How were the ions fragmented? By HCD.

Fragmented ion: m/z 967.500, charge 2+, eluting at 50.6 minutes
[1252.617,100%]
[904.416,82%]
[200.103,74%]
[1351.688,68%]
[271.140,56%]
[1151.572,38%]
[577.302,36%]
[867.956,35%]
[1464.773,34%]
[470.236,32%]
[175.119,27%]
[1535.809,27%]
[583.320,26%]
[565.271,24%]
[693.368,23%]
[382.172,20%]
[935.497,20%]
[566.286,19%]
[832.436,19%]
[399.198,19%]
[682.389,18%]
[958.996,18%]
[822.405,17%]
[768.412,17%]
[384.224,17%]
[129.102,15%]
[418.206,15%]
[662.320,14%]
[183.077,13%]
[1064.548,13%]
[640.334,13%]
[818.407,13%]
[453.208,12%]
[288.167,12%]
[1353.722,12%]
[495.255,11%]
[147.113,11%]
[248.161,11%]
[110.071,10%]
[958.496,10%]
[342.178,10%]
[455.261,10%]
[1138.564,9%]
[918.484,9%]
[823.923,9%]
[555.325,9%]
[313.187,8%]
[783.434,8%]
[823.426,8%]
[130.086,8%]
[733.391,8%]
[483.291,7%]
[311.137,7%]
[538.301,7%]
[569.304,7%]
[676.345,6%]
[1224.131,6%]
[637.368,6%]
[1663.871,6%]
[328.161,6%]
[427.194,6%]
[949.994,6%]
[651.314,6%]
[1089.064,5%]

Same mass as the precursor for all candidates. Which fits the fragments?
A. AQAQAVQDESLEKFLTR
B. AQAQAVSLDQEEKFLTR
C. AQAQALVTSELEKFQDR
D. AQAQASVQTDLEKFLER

Answer: C

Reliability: confident
Fragment assignments: 1252.617 = y10 | 200.103 = b2 | 1351.688 = y11 | 271.140 = b3 | 1151.572 = y9 | 867.956 = y15^2+ | 1464.773 = y12 | 470.236 = b5 | 175.119 = y1 | 1535.809 = y13 | 583.320 = b6 | 565.271 = y4 | 693.368 = y5 | 382.172 = b4-17 | 935.497 = y7 | 832.436 = y14^2+ | 399.198 = b4 | 682.389 = b7 | 958.996 = precursor-17^2+ | 822.405 = y6 | 768.412 = y13^2+ | 384.224 = AQAL internal | 418.206 = y3 | 183.077 = b2-17 | 1064.548 = y8 | 453.208 = b5-17 | 958.496 = precursor-18^2+ | 823.923 = y14-17^2+ | 555.325 = a6 | 313.187 = QAL internal | 783.434 = b8 | 823.426 = y14-18^2+ | 676.345 = y11^2+ | 1663.871 = y14 | 328.161 = QAQ internal